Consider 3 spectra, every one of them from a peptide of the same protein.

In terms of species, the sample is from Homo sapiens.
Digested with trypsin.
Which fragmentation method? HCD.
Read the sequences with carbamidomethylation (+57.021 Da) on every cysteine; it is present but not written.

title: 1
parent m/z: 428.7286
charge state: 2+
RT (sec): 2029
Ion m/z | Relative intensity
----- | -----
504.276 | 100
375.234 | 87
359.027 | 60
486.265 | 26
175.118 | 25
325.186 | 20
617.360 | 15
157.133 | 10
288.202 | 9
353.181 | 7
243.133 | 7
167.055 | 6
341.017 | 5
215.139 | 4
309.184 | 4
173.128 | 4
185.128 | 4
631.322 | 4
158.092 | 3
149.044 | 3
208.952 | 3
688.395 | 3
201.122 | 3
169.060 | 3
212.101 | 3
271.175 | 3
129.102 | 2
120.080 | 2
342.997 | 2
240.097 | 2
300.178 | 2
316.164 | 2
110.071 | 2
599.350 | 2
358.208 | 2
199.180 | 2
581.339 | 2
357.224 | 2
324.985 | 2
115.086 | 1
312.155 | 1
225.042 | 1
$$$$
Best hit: (pyro)-QGALESLR [0.99]
Labelled peaks:
504.276  y4
375.234  y3
486.265  y4-H2O
175.118  y1
325.186  a4
617.360  y5
157.133  int. AL-CO
288.202  y2
353.181  b4
243.133  int. LE
215.139  int. LE-CO
309.184  y5^2+
173.128  int. SL-CO
185.128  int. AL
158.092  y1-NH3
688.395  y6
201.122  int. SL
169.060  b2
212.101  a3
271.175  y2-NH3
240.097  b3
300.178  y5-H2O^2+
599.350  y5-H2O
358.208  y3-NH3
357.224  y3-H2O

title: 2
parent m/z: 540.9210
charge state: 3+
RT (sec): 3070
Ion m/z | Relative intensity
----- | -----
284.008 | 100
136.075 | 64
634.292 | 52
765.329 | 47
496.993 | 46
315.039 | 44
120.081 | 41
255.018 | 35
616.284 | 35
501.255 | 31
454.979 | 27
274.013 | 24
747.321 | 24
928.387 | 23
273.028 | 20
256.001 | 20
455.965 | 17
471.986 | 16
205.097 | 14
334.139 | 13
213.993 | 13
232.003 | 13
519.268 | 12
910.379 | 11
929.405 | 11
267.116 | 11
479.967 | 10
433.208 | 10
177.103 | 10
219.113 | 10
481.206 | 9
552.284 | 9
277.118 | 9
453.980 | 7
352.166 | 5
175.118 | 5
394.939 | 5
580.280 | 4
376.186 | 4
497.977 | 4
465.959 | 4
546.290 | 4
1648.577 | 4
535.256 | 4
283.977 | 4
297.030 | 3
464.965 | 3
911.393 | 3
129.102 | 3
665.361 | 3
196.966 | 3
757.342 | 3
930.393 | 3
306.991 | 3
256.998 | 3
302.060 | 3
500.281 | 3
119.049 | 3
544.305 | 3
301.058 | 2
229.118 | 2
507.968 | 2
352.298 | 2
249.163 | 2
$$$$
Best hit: FGFEVLYMDSWAR [0.99]
Labelled peaks:
136.075  Y immonium
634.292  y5
765.329  y6
120.081  F immonium
616.284  y5-H2O
501.255  y4-H2O
747.321  y6-H2O
928.387  y7
205.097  b2
334.139  int. GFE
519.268  y4
910.379  y7-H2O
433.208  int. GFEV
177.103  a2
481.206  b4
552.284  a5
277.118  int. FE
352.166  b3
175.118  y1
580.280  b5
376.186  int. FEV
229.118  int. EV

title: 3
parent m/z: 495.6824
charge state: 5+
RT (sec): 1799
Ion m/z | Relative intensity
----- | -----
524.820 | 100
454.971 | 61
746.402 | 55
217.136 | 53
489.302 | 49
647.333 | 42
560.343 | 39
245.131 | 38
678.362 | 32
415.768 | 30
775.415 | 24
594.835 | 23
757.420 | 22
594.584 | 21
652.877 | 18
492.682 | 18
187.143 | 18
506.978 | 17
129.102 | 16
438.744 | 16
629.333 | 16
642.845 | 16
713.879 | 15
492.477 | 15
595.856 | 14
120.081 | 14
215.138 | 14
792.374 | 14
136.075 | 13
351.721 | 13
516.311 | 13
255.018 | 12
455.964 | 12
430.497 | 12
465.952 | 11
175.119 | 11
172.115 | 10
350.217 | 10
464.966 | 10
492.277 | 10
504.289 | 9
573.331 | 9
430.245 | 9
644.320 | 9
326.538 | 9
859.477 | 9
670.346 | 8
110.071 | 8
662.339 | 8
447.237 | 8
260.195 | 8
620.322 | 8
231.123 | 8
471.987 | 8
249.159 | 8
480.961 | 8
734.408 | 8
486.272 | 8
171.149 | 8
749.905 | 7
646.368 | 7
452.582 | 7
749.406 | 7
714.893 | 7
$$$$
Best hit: VPRFEKHLYNAAAFKARTKAR [0.99]
Labelled peaks:
524.820  y9^2+
489.302  y8^2+
560.343  y10^2+
678.362  b11^2+
415.768  y7^2+
652.877  y12^2+
492.682  precursor-NH3^5+ 2nd isotope
438.744  b7-H2O^2+
629.333  b5
642.845  b10^2+
713.879  b12^2+
492.477  precursor-NH3^5+ isotope
595.856  y11^2+
120.081  F immonium
136.075  Y immonium
351.721  y6^2+
516.311  y9-NH3^2+
175.119  y1
350.217  y9^3+
492.277  precursor-NH3^5+
504.289  b8^2+
573.331  y15^3+
326.538  y8^3+
859.477  y15^2+
110.071  H immonium
734.408  y13^2+
749.905  b13^2+ isotope
452.582  b11^3+
749.406  b13^2+

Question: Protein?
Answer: Interferon-related developmental regulator 2 (IFRD2, Q12894).

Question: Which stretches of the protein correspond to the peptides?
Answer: QGALESLR (93-100), FGFEVLYMDSWAR (352-364), VPRFEKHLYNAAAFKARTKAR (411-431).

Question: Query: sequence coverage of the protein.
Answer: Out of 442 residues, 42; that is 10%.